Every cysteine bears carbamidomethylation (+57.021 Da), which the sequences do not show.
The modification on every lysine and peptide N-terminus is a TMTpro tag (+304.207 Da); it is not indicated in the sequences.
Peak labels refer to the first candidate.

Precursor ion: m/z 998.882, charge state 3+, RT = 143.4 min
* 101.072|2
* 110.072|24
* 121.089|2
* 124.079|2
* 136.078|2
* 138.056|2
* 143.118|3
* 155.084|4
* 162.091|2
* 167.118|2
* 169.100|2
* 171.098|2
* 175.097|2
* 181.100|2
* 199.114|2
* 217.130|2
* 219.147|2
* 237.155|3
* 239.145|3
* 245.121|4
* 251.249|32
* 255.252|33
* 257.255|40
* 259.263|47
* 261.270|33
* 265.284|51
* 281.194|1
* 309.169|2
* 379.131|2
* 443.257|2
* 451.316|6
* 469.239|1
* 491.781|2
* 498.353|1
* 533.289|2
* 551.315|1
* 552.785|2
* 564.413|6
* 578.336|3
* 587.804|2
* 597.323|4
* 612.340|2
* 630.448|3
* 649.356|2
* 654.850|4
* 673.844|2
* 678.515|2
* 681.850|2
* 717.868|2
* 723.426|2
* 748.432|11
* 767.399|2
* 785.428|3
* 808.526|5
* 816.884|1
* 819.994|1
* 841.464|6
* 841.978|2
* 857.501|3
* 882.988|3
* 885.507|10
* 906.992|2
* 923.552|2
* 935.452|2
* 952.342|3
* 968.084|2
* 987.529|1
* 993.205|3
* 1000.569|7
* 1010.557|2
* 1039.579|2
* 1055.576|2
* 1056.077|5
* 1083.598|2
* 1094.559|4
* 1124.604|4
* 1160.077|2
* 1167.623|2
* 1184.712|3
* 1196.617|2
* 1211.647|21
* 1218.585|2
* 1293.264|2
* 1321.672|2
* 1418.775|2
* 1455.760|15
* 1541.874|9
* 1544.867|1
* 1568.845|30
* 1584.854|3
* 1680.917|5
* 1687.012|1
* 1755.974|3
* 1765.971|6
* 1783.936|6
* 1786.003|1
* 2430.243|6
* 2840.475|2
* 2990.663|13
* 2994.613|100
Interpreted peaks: {"101.07": "Imm-Q", "110.07": "Imm-H", "443.26": "b5^2", "451.32": "y1", "491.78": "b6^2", "533.29": "b7-H2O^2", "564.41": "y2", "578.34": "b2", "597.32": "b8-H2O^2", "649.36": "b3", "654.85": "b9^2", "748.43": "b4", "808.53": "y4", "841.46": "b12^2", "857.50": "a5", "882.99": "b13-H2O^2", "885.51": "b5", "923.55": "y5", "993.21": "precursor-NH3^3", "1055.58": "y16^2", "1083.60": "b7", "1211.65": "b8", "1455.76": "b10", "1568.85": "b11", "1765.97": "b13-NH3", "2994.61": "precursor"}
Leading candidate: CIAVHPTQPFILTSSDDMLIK, confident, 99%
Chemical formula: C122[13C]14H222N28[15N]4O38S2
Explained intensity: 40%
Cleavages seen: 15 of 20
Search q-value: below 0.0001
Observed mass: 2993.624 Da

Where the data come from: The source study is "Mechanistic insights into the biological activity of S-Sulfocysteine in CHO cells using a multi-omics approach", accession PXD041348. The sample under study is from Cricetulus griseus. Sample details: run type: fraction series; strain: CHO-K1 GS; material: cells; extract: tryptic peptides, high pH reversed-phase fraction; fraction: fraction 4. The enzyme used for digestion was trypsin. MS instrument: timsTOF Pro.